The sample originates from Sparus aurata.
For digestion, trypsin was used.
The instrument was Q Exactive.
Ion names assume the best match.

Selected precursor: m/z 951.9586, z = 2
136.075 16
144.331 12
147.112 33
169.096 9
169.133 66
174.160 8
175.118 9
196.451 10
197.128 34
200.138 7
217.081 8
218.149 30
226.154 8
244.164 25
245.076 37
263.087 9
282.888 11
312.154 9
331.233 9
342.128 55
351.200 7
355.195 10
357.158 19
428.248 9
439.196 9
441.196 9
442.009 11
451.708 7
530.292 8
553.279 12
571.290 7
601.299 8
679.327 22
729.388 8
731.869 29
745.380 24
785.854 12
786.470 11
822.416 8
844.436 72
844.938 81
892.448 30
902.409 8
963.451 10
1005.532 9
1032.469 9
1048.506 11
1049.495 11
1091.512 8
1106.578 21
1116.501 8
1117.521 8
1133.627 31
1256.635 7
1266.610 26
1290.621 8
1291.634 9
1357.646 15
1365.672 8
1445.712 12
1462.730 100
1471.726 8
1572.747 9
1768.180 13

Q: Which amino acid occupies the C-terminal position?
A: Residue: lysine (K).

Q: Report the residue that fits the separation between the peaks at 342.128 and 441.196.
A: A difference of 99.068 is observed; it matches valine (V), residue mass 99.068.

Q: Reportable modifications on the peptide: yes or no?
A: Yes, the peptide carries carbamidomethylation on C7.

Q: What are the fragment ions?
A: 147.11 [y1 +K] | 244.16 [y2 +P] | 530.29 [y5 +GTQ] | 745.38 [y7 +SQ] | 892.45 [y8 +F] | 1005.53 [y9 +I] | 1106.58 [y10 +T] | 1266.61 [y11 +C(+57.02)] | 1365.67 [y12 +V] | 1462.73 [y13 +P] | 731.87 [y13^2] | 245.08 [b2 +DE] | 342.13 [b3 +P] | 441.20 [b4 +V] | 226.15 [y2-18] | 355.20 [y3-17] | 1445.71 [y13-17] | 217.08 [a2] | 357.16 [PVC(+57.02) internal] | 553.28 [PVPVC(+57.02) internal] | 571.29 [PVC(+57.02)TI internal]

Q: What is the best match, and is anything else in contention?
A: DEPVPVC(+57.02)TIFSQGTQPK
Certainty: good
Alternatives: none

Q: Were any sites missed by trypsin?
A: None.

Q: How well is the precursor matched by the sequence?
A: Since the calculated m/z is 951.9669, the error works out to -8.8 ppm.

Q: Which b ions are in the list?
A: b2, b3 and b4.